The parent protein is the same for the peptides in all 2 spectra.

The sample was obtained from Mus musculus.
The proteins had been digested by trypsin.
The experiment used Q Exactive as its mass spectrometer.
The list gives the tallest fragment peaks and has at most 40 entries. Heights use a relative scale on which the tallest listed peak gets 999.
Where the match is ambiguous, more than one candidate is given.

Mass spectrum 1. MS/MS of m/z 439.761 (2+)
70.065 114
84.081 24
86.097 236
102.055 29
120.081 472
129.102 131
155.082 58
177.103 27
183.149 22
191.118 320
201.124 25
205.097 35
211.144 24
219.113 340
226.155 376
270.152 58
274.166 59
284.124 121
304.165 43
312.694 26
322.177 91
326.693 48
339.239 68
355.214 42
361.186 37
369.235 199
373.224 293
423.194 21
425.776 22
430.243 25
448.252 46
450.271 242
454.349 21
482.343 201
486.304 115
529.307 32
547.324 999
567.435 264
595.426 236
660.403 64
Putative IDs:
1) FALPKFGV, 0.95
Interpreted peaks: immonium P (70.065); immonium K-NH3 (84.081); immonium L/I (86.097); immonium F (120.081); internal FG-CO (177.103); internal LP-CO (183.149); a2 (191.118); internal FG (205.097); internal LP (211.144); b2 (219.113); internal PK (226.155); y5^2 (274.166); y3-H2O (304.165); y3 (322.177); internal LPK (339.239); internal PKF (373.224); internal PKFG (430.243); y4 (450.271); internal LPKF (486.304); y5 (547.324); y6 (660.403)

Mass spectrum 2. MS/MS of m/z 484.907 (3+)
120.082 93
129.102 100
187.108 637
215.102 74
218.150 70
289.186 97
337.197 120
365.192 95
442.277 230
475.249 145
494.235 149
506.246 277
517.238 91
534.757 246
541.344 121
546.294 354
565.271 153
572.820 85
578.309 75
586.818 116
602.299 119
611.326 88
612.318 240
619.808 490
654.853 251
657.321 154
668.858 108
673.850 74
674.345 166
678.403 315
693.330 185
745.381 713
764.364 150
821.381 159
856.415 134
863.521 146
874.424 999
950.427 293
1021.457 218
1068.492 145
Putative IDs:
1) DVGLGHEAQAGEAAK, 0.99
Interpreted peaks: y1-H2O (129.102); a2 (187.108); b2 (215.102); y2 (218.150); y3 (289.186); internal GLGH (365.192); y5 (475.249); y10^2 (506.246); y11^2 (534.757); y13^2 (619.808); y7-NH3 (657.321); y7 (674.345); y8 (745.381); y9-H2O (856.415); y9 (874.424)

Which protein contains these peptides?
Periaxin (Prx, O55103).

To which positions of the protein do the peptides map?
FALPKFGV (967-974), DVGLGHEAQAGEAAK (1160-1174).

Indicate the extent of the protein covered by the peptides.
23 of the 1391 residues, or 2%.